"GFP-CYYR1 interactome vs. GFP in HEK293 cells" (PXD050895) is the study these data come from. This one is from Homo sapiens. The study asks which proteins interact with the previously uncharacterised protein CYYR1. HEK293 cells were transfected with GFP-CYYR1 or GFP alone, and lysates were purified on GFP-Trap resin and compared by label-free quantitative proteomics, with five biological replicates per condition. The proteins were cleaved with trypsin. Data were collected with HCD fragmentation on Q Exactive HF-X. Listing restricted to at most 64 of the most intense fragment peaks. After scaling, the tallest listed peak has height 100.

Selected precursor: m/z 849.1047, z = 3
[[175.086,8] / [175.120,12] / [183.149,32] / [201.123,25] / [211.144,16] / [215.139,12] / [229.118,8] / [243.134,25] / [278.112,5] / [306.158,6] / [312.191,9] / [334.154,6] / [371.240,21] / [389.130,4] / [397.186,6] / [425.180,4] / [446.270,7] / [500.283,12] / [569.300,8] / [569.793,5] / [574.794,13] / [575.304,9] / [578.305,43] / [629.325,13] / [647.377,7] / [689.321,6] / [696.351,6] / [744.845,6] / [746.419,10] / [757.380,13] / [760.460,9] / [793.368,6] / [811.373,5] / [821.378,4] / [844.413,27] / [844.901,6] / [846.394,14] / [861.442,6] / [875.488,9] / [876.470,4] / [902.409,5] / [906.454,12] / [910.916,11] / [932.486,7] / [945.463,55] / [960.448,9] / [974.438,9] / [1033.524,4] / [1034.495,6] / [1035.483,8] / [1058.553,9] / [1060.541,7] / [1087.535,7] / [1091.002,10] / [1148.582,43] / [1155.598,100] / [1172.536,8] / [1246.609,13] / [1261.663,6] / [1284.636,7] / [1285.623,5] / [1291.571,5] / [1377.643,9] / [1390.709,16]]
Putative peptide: LEIKYIDSADLEPITSQEEPVR [secure, 99%]
Mods: none | Molecular formula: C112H181N27O40 | Monoisotopic mass: 2544.2959 Da | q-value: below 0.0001 | Source protein: CTP synthase 1 (CTPS1, P17812) | Position in protein: 332-353 | Organism: Homo sapiens | Order taken from the database: L1-E2, I3-Y5, S8-D10, P20-V21
Ions assigned:
[[175.086,8] "n/a" / [175.120,12] "y1" / [183.149,32] "internal PI-CO" / [201.123,25] "internal ID-CO" / [211.144,16] "internal PI" / [215.139,12] "a2" / [229.118,8] "internal ID" / [243.134,25] "b2" / [278.112,5] "n/a" / [306.158,6] "y5-H2O++" / [312.191,9] "internal PIT" / [334.154,6] "n/a" / [371.240,21] "y3" / [389.130,4] "internal DSAD" / [397.186,6] "n/a" / [425.180,4] "n/a" / [446.270,7] "n/a" / [500.283,12] "y4" / [569.300,8] "y10-H2O++" / [569.793,5] "y10-NH3++" / [574.794,13] "b10++" / [575.304,9] "n/a" / [578.305,43] "y10++" / [629.325,13] "y5" / [647.377,7] "b5" / [689.321,6] "n/a" / [696.351,6] "n/a" / [744.845,6] "n/a" / [746.419,10] "n/a" / [757.380,13] "y6" / [760.460,9] "b6" / [793.368,6] "n/a" / [811.373,5] "n/a" / [821.378,4] "n/a" / [844.413,27] "y7" / [844.901,6] "n/a" / [846.394,14] "n/a" / [861.442,6] "n/a" / [875.488,9] "b7" / [876.470,4] "n/a" / [902.409,5] "n/a" / [906.454,12] "n/a" / [910.916,11] "n/a" / [932.486,7] "n/a" / [945.463,55] "y8" / [960.448,9] "n/a" / [974.438,9] "n/a" / [1033.524,4] "n/a" / [1034.495,6] "n/a" / [1035.483,8] "n/a" / [1058.553,9] "y9" / [1060.541,7] "n/a" / [1087.535,7] "n/a" / [1091.002,10] "n/a" / [1148.582,43] "b10" / [1155.598,100] "y10" / [1172.536,8] "n/a" / [1246.609,13] "n/a" / [1261.663,6] "b11" / [1284.636,7] "y11" / [1285.623,5] "n/a" / [1291.571,5] "n/a" / [1377.643,9] "n/a" / [1390.709,16] "b12"]